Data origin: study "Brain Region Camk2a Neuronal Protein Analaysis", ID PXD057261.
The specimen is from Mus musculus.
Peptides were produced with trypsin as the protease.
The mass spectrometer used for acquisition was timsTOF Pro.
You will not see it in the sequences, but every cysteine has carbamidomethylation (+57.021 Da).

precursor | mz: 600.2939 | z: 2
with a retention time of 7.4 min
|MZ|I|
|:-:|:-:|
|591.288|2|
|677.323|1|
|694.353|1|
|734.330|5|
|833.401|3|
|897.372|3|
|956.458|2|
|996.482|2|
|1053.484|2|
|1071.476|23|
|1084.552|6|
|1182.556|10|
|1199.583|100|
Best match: DAYREFDRK
Probability: 90%
Elemental formula: C52H78N16O17; Monoisotopic mass: 1198.5731 Da; Precursor error: +0.1 ppm; Explained intensity: 73%; Protein: Rho GTPase-activating protein 1 (Arhgap1, Q5FWK3); Location: 142-150; Protein's organism: Mus musculus; Precursor neutral mass: 1198.573 Da
Interpreted peaks:
591.288 parent-H2O(2+)
677.323 y5-NH3
694.353 y5
897.372 b7
996.482 y7-NH3
1053.484 b8
1084.552 y8
1199.583 parent